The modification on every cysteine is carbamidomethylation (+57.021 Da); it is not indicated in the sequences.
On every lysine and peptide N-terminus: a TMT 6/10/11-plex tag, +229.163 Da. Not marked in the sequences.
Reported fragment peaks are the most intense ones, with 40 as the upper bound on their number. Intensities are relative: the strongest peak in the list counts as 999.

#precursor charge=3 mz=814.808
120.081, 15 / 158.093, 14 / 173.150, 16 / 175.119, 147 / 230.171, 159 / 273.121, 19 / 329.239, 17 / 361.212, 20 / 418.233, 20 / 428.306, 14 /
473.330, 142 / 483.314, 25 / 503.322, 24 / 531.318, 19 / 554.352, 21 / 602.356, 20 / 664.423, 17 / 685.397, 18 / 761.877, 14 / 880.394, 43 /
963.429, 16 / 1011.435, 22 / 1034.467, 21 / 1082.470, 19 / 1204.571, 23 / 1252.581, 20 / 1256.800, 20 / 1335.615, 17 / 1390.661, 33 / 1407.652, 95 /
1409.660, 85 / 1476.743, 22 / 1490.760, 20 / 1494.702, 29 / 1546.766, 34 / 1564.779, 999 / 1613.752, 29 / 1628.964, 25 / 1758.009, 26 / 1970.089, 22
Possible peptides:
#1 VVVTEKAAATAEEPDPK (0.90)
Calculated monoisotopic mass: 2441.3986 Da
Intensity explained: 19%
Cleavages seen: 7 of 16
Protein: Nucleosome assembly protein 1-like 4 (NAP1L4, Q99733)
Protein positions: 141-157
Protein's organism: Homo sapiens
Peak identities:
473.330 y2+
329.239 b1+
428.306 b2+
1256.800 b8+
664.423 b9++
1628.964 b12+
1758.009 b13+
1970.089 b15+
230.171 intact tag

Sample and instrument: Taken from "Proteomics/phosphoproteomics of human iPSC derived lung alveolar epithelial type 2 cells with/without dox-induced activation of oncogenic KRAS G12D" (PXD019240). The sample under study is from Homo sapiens. Tryptic digestion, TMT 10-plex labelling of eight samples, pooling, basic reversed-phase HPLC into 12 fractions; each fraction analysed directly for proteome and after phosphopeptide enrichment; HCD on Q Exactive HF-X; MaxQuant/Andromeda peak lists. Enzymatic digestion was performed using trypsin. Run on Q Exactive HF-X. Note that fragments of known charge are reported as if singly charged.